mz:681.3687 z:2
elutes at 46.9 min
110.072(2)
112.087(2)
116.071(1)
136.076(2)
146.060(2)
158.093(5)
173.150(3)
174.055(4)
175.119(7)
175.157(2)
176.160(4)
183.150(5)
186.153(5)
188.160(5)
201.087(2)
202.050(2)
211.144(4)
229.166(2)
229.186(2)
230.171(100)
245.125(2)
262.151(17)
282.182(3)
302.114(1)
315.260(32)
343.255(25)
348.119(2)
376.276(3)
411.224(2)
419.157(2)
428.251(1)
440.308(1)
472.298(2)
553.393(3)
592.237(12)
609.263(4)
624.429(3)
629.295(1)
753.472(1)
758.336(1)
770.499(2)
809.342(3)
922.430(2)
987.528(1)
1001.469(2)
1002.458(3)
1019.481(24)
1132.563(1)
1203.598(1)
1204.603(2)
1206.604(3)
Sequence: (+229.16)-IPLAEW(+31.99)ESR
Certainty: 0.90
Modifications: a TMT 6/10/11-plex tag on the N-terminus and dioxidation on W6
Error: +2.8 ppm
Share of listed intensity explained: 84%
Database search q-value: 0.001
Source protein: Cytochrome b-c1 complex subunit 1, mitochondrial (Uqcrc1, Q9CZ13)
Protein positions: 424-432
Measured neutral mass: 1360.723 Da
Residues whose order the peaks leave open: W6-E7
Labelled peaks:
mz,ion
175.12,y1
262.15,y2
609.26,y4
809.34,y6
922.43,y7
1019.48,y8
343.26,b1
440.31,b2
553.39,b3
624.43,b4
753.47,b5
158.09,y1-17
245.13,y2-17
592.24,y4-17
1001.47,y8-18
1002.46,y8-17
315.26,a1
183.15,internal PL-28
201.09,internal AE
211.14,internal PL
282.18,internal PLA
348.12,internal EW(+31.99)
411.22,internal PLAE
419.16,internal AEW(+31.99)
629.30,internal PLAEW(+31.99)
758.34,internal PLAEW(+31.99)E
112.09,R-17 immonium
230.17,whole tag

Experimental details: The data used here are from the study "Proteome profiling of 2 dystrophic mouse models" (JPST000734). Species sampled: Mus musculus. Experimental condition: strain: C57BL/6 background; material: tibialis anterior muscle; health: mixed: healthy and Duchenne muscular dystrophy models; time: 80 weeks of age; multiplexed genotypes: wild type, mdx, mdx52 (3 mice each); fraction: IEF fraction 53. Cleavage enzyme: trypsin. Which instrument and fragmentation? Q Exactive and HCD.